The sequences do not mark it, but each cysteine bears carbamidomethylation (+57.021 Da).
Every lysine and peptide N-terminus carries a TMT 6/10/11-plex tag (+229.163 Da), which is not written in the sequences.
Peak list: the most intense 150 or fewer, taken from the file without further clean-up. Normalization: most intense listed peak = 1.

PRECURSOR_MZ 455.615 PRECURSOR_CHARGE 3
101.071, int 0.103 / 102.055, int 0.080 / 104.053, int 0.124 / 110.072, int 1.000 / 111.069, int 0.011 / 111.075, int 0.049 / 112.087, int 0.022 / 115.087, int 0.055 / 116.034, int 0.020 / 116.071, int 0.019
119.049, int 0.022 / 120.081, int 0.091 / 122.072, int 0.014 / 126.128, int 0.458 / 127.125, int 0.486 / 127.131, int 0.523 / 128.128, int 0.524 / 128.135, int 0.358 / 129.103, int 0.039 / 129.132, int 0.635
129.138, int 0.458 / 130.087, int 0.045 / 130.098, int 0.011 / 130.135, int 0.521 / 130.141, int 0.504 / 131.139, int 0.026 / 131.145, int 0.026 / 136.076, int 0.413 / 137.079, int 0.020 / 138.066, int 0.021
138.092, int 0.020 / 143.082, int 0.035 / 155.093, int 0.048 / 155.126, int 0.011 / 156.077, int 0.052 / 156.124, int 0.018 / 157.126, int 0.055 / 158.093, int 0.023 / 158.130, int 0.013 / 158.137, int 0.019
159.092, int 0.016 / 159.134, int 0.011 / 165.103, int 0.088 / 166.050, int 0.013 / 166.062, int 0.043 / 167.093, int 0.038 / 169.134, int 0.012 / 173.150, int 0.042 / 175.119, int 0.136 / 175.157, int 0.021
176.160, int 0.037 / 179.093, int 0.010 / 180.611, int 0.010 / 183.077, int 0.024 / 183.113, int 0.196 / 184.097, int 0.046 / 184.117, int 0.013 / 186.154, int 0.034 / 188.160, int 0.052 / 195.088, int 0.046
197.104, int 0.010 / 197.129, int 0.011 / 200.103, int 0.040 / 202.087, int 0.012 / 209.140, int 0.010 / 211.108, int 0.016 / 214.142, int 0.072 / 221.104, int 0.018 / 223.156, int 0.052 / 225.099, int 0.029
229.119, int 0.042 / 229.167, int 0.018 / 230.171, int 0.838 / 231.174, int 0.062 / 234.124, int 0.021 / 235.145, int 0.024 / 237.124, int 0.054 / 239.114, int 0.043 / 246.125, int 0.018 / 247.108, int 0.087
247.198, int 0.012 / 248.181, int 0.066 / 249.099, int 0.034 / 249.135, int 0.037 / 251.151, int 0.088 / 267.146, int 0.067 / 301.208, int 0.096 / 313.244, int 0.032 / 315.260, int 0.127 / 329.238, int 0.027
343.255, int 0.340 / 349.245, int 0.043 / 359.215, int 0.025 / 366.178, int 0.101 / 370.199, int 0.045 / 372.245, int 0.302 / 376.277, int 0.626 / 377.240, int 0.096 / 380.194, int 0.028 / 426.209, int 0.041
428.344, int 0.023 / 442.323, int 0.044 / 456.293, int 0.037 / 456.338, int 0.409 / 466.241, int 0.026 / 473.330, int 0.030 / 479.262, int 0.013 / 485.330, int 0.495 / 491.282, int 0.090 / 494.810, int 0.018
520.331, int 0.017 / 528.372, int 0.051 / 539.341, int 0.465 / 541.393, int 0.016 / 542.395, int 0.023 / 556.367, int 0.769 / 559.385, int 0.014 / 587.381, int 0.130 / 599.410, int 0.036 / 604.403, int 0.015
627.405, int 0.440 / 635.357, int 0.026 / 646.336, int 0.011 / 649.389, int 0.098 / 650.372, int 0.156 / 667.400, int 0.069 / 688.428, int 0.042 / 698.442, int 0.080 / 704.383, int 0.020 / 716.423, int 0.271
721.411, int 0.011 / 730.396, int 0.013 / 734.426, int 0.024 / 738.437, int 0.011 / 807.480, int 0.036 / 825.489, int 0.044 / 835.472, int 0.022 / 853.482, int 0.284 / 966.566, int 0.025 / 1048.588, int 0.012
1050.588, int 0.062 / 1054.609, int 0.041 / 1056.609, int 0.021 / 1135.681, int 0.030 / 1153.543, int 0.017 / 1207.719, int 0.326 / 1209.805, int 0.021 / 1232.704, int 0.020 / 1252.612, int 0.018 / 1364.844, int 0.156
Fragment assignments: y_1 +K = 376.277; y_2 +Y = 539.341; y_3 +Q = 667.400; y_4 +A = 738.437; b_1 +A = 301.208; b_2 +A = 372.245; b_3 +L = 485.330; b_4 +A = 556.367; b_5 +A = 627.405; b_6 +A = 698.442; y_3-H2O = 649.389; y_3-NH3 = 650.372; y_4-NH3 = 721.411; a_4 = 528.372; a_5 = 599.410; Imm-Q = 101.071; Imm-Y = 136.076; intact tag = 230.171; tag reporter = 126.128; tag reporter = 127.125; tag reporter = 127.131; tag reporter = 128.128; tag reporter = 128.135; tag reporter = 129.132; tag reporter = 129.138; tag reporter = 130.135; tag reporter = 130.141; tag reporter = 131.139; tag reporter = 131.145; Imm-Y M+1 = 137.079; intact tag M+1 = 231.174
Candidates, best first: {"AALAAAQYK": "confident, 99%"}
Formula: C57[13C]8H107N13[15N]2O16; Calculated monoisotopic mass: 1363.8229 Da; Intensity explained: 58%; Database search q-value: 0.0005; From protein: Probable JmjC domain-containing histone demethylation protein 2C (JMJD1C, Q15652); Protein positions: 1487-1495; Protein's organism: Homo sapiens; Precursor neutral mass: 1363.823 Da; Residues the ladder does not order: none

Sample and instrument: Origin (species): Homo sapiens. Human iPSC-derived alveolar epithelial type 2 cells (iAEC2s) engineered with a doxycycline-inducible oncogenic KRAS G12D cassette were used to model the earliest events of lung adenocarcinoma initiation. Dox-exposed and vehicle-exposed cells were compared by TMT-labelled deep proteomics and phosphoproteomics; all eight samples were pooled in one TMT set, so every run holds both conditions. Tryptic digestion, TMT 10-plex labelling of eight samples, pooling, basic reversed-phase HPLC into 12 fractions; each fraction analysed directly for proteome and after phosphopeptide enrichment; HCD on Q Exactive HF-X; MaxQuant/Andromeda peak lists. Conditions of this sample: strain: iPSC line with NKX2-1 GFP and SFTPC tdTomato reporters; material: iPSC-derived alveolar epithelial type 2 cells; genotype: doxycycline-inducible KRAS G12D in AAVS1; extract: whole proteome; tmt mix: doxycycline vs vehicle. Protease used: trypsin. The experiment used Q Exactive HF-X as its mass spectrometer. Fragments with a clear isotope pattern were recalculated as singly charged ions.